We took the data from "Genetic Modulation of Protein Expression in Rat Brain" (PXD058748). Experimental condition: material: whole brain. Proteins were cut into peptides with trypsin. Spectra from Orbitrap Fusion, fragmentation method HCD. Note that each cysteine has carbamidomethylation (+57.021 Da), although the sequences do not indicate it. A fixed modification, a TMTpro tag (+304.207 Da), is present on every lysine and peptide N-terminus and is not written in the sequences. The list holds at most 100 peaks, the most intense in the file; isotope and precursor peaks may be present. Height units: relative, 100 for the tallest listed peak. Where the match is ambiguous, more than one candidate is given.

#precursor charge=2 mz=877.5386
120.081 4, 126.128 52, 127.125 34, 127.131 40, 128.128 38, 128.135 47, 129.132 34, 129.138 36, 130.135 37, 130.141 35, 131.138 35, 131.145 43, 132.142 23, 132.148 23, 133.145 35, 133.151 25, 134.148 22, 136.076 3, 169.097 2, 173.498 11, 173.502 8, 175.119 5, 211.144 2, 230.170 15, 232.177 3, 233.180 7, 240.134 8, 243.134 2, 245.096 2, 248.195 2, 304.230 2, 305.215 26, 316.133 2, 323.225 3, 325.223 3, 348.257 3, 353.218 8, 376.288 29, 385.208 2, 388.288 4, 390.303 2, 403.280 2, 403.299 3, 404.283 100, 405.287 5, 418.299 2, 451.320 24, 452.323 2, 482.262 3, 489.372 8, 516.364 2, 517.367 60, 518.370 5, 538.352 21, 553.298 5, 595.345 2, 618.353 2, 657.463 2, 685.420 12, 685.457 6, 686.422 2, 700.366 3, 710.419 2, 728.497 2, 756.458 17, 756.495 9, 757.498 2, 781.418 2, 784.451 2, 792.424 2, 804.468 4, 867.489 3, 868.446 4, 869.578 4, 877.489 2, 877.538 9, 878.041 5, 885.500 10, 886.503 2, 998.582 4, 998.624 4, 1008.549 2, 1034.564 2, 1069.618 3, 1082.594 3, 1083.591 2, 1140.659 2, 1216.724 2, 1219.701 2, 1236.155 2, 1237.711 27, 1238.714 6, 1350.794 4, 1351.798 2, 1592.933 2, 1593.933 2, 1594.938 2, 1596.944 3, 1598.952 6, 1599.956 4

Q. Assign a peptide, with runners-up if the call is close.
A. VIPAALEAFSK
P(correct): 99%
Competing matches: none close

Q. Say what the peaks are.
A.
- 120.081: immonium F
- 126.128: reporter ion
- 127.125: reporter ion
- 127.131: reporter ion
- 128.128: reporter ion
- 128.135: reporter ion
- 129.132: reporter ion
- 129.138: reporter ion
- 130.135: reporter ion
- 130.141: reporter ion
- 131.138: reporter ion
- 131.145: reporter ion
- 132.142: reporter ion
- 132.148: reporter ion
- 133.145: reporter ion
- 133.151: reporter ion
- 134.148: reporter ion
- 169.097: internal-PA
- 211.144: internal-IP
- 240.134: internal-PAA
- 243.134: internal-LE
- 305.215: intact tag
- 353.218: internal-IPAA
- 376.288: a1
- 385.208: internal-AALE
- 404.283: b1
- 405.287: b1 M+1
- 451.320: y1
- 452.323: y1 M+1
- 482.262: internal-PAALE
- 489.372: a2
- 517.367: b2
- 518.370: b2 M+1
- 538.352: y2
- 553.298: internal-PAALEA
- 657.463: a4
- 685.420: y3
- 685.457: b4
- 686.422: y3 M+1
- 728.497: a5
- 756.458: y4
- 756.495: b5
- 757.498: b5 M+1
- 867.489: y5-H2O
- 869.578: b6
- 877.538: parent++
- 878.041: parent++ M+1
- 885.500: y5
- 886.503: y5 M+1
- 998.582: y6
- 998.624: b7
- 1069.618: y7
- 1140.659: y8
- 1216.724: b9
- 1219.701: y9-H2O
- 1237.711: y9
- 1238.714: y9 M+1
- 1350.794: y10
- 1351.798: y10 M+1

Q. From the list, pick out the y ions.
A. y1, y2, y3, y4, y5, y6, y7, y8, y9 and y10.